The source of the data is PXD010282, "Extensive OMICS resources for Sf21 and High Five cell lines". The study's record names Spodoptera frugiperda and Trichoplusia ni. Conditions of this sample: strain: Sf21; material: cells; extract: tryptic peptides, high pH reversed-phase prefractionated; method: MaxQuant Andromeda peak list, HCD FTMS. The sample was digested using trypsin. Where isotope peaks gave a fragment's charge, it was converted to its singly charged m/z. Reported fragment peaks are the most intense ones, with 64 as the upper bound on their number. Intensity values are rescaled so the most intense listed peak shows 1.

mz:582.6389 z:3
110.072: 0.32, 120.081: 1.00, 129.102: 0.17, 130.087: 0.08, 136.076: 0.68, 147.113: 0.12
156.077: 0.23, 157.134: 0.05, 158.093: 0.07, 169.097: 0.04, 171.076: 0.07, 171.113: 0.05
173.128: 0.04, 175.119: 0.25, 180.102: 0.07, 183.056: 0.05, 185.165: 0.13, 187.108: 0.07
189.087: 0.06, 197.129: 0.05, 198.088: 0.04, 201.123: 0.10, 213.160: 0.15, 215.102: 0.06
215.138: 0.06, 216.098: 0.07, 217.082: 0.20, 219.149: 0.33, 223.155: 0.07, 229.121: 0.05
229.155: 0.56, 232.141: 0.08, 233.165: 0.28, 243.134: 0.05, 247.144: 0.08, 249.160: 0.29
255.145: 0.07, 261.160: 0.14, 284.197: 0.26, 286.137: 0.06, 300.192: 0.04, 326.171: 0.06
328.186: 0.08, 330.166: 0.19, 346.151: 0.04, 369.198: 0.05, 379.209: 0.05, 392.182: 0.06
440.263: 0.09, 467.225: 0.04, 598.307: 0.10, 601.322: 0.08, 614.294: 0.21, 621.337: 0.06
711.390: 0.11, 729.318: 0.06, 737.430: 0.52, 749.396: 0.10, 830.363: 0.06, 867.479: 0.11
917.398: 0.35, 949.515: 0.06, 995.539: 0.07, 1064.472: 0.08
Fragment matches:
175.119  y1
232.141  y2
369.198  y3
598.307  y5
711.390  y6
867.479  y8
995.539  y9
392.182  b3
158.093  y1-17
249.160  a2
328.186  IDV internal
110.072  imm H
136.076  imm Y
ID: YIDVLM(+15.99)QGVITQHGR
Match confidence: 0.99
Runners-up: n/a
Mods: oxidation on M6
Molecular formula: C76H124N22O23S
Monoisotopic mass: 1744.8930 Da
Precursor mass error: +1.0 ppm
Share of listed intensity explained: 24%
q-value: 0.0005
Order not fixed by the main ion series: Y1-D3, V4-M6, G8-V9, T11-Q12